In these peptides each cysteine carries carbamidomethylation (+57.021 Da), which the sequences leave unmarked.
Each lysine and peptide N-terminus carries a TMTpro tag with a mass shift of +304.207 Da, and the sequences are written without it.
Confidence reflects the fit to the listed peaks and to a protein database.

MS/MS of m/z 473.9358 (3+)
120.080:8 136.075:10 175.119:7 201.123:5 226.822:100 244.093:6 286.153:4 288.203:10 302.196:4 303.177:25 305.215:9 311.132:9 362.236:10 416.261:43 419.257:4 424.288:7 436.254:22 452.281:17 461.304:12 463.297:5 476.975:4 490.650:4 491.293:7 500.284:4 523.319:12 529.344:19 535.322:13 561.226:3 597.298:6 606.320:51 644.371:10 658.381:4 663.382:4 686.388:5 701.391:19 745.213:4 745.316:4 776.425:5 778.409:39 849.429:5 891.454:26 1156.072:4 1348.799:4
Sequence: WDLGDIIGAR
Match confidence: firm
Alternative assignments: none found
Molecular formula: C58[13C]7H103N15[15N]2O18; Matched intensity: 40%; Backbone bonds with an ion: 8 of 9; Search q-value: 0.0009; Observed mass: 1418.786 Da
Identified fragments: 175.119 [y1]; 286.153 [y3-NH3]; 303.177 [y3]; 305.215 [cleaved tag]; 416.261 [y4]; 463.297 [a1]; 491.293 [b1]; 529.344 [y5]; 606.320 [b2]; 644.371 [y6]; 701.391 [y7]; 776.425 [b4]; 891.454 [b5]

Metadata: The protease used was trypsin. The mass spectrometer used for acquisition was Orbitrap Fusion Lumos.